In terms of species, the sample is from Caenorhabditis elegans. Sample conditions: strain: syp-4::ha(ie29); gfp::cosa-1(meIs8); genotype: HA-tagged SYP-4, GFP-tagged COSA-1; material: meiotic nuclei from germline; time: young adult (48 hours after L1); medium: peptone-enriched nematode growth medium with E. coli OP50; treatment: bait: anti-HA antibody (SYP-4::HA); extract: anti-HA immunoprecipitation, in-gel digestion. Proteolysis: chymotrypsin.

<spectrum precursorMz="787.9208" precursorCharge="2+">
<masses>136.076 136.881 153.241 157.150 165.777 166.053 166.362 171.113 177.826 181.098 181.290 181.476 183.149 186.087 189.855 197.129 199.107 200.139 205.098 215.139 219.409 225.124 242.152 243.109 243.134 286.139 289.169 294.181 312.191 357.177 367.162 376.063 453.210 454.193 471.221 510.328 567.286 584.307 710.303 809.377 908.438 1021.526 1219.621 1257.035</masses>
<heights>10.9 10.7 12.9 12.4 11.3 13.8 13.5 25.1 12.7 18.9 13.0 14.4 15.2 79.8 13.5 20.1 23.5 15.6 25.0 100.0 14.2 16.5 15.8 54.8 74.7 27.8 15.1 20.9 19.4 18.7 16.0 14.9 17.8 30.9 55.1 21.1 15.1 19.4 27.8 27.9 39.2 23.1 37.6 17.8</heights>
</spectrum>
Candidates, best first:
1. EILPTLVVKEATDM(ox) (99%)
Modified residues: oxidation on M14 | Formula: C69H119N15O24S | Error: -0.2 ppm | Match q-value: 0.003 | From protein: T-complex protein 1 subunit theta (cct-8, Q9N358) | Position in protein: 140-153 | Organism: Caenorhabditis elegans | Precursor neutral mass: 1573.827 Da | Cleavage: one end was not made by the enzyme | Stretches of unproven order: E1-I2, P4-T5, K9-D13
Explained peaks: 166.053 is y1, 215.139 is a2, 225.124 is b2-H2O, 243.134 is b2, 294.181 is internal LPT-H2O, 312.191 is internal LPT, 510.328 is internal PTLVV, 710.303 is y6, 809.377 is y7, 908.438 is y8, 1021.526 is y9, 1219.621 is y11